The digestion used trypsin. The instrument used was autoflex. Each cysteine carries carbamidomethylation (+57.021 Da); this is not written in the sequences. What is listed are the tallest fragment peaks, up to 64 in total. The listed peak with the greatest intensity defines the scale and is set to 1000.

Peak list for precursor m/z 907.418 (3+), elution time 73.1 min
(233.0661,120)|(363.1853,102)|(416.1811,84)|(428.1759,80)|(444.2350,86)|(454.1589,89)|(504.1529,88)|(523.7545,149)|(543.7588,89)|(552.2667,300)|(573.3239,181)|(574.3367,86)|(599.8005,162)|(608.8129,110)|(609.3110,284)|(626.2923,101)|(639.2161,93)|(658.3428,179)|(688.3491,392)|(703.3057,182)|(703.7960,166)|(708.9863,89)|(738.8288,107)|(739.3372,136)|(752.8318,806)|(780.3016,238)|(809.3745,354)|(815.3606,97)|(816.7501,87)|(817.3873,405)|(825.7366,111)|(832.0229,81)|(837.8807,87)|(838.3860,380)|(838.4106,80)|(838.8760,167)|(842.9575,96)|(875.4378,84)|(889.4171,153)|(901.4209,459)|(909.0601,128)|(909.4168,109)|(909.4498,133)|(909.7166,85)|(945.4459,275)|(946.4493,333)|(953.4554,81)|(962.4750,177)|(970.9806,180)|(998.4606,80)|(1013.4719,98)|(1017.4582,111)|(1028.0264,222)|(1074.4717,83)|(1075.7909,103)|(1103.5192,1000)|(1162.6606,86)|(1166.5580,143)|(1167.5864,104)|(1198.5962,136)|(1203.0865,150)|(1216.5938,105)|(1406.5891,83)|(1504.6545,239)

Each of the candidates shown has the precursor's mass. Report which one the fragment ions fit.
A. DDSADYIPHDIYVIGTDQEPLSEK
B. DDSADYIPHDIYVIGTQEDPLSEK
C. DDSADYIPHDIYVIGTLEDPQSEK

Candidate B: DDSADYIPHDIYVIGTQEDPLSEK.

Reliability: near certain
Fragment annotation: 363.19 [y(3)] | 573.32 [y(5)] | 688.35 [y(6)] | 817.39 [y(7)] | 945.45 [y(8)] | 523.75 [y(9)²⁺] | 1103.52 [y(10)] | 552.27 [y(10)²⁺] | 1216.59 [y(11)] | 608.81 [y(11)²⁺] | 658.34 [y(12)²⁺] | 970.98 [y(17)²⁺] | 1166.56 [y(20)²⁺] | 504.15 [b(5)] | 780.30 [b(7)] | 703.31 [b(12)²⁺] | 1504.65 [b(13)] | 752.83 [b(13)²⁺] | 809.37 [b(14)²⁺] | 837.88 [b(15)²⁺] | 1074.47 [b(19)²⁺] | 543.76 [y(10)-NH3²⁺] | 1198.60 [y(11)-H2O] | 599.80 [y(11)-H2O²⁺] | 962.48 [y(17)-NH3²⁺] | 901.42 [prec-H2O³⁺] | 626.29 [int(PHDIY)]